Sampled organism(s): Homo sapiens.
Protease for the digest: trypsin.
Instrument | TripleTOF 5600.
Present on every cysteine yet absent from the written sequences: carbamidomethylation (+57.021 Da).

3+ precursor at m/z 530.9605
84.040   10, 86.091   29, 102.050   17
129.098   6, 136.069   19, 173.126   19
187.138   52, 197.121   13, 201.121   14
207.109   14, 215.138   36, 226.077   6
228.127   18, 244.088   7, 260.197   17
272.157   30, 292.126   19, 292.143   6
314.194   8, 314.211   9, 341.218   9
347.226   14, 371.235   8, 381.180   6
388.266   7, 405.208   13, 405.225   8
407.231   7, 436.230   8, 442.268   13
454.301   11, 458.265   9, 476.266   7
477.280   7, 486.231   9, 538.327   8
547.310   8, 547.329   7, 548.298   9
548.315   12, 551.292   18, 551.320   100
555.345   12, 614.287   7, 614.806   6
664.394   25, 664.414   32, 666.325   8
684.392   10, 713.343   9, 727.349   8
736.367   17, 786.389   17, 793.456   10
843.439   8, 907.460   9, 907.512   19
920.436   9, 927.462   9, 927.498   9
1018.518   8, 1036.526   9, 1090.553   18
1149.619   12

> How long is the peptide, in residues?
It has 13 residues.

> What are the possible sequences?
TIVQLENEIYQIK (confident, 99%)

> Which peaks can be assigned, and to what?
ion	m/z
b2	215.138
y2	260.197
b3	314.211
int(IVQ)	341.218
y3-NH3	371.235
b4	442.268
int(IVQL)	454.301
b5-NH3	538.327
y4	551.320
b5	555.345
y5	664.394
b6	684.392
y6	793.456
b8	927.462
y8-H2O	1018.518
y8	1036.526
y9	1149.619